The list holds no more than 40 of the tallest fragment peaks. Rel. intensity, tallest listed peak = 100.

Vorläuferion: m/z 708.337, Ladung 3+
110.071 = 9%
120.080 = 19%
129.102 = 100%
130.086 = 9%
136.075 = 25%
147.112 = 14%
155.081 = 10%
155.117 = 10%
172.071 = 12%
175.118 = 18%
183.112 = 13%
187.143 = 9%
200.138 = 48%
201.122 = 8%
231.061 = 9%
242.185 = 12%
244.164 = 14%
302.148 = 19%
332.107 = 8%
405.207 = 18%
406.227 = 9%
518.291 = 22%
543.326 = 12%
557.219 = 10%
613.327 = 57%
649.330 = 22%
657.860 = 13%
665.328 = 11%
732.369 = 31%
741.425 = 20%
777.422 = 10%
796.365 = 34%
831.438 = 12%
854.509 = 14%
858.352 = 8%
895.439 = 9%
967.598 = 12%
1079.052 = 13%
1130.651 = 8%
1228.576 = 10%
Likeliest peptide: KLPGFPTQDDEVM(+15.99)MLTER (0.70) or KLPGFPTQDDEVMM(+15.99)LTER (0.25)
Measured neutral mass: 2121.989 Da
Peak assignments (first sequence): 120.08 [F immonium], 175.12 [y1], 242.19 [b2], 302.15 [int(PGF)], 405.21 [y3], 518.29 [y4], 543.33 [b5], 557.22 [int(PTQDD)], 649.33 [y5], 732.37 [y6-CH4SO], 741.43 [b7], 796.37 [y6], 831.44 [y7-CH4SO], 895.44 [y7], 1228.58 [b11]

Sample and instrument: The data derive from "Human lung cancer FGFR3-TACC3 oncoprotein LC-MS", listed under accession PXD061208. The sample under study is from Homo sapiens. Conditions of this sample: strain: A549; material: cell lysate immunoprecipitate; extract: anti-FLAG immunoprecipitation. Peptides were generated by digestion with trypsin. The spectra come from Orbitrap Exploris 480, and fragmentation was by HCD.